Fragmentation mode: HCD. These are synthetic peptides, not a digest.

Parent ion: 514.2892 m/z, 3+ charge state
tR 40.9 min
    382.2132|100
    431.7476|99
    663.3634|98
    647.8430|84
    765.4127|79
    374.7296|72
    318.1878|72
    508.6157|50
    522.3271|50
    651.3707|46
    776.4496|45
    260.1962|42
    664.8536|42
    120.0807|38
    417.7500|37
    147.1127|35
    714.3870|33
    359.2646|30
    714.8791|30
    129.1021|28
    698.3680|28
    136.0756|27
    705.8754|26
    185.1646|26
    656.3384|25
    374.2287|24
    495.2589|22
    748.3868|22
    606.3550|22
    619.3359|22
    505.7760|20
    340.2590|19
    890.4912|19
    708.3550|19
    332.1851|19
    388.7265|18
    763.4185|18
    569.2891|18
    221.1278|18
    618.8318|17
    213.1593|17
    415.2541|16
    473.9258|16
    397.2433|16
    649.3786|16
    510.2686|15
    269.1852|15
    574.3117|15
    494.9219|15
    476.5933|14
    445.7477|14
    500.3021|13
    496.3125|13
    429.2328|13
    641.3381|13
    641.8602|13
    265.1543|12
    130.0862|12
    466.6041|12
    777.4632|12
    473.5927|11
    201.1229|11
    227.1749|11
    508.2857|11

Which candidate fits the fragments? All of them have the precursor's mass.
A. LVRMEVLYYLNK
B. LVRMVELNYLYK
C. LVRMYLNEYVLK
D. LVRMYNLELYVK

The answer is C, LVRMYLNEYVLK. Matching the b and y ions to the spectrum gives 5 for A, 5 for B, 18 for C and 12 for D.

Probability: 99%
Annotation:
- y1-18, 129.1021
- y1-17, 130.0862
- imm. Y, 136.0756
- y1, 147.1127
- a2, 185.1646
- b2, 213.1593
- y2, 260.1962
- b5^2, 332.1851
- y3, 359.2646
- b6^2, 388.7265
- b7^2, 445.7477
- y11^3, 476.5933
- b4, 500.3021
- prec-18^3, 508.2857
- prec-17^3, 508.6157
- b8^2, 510.2686
- y4, 522.3271
- b10^2, 641.3381
- y5, 651.3707
- y10-17^2, 656.3384
- b5, 663.3634
- y10^2, 664.8536
- y11-17^2, 705.8754
- y11^2, 714.3870
- y6-17, 748.3868
- y6, 765.4127
- b6, 776.4496
- b7, 890.4912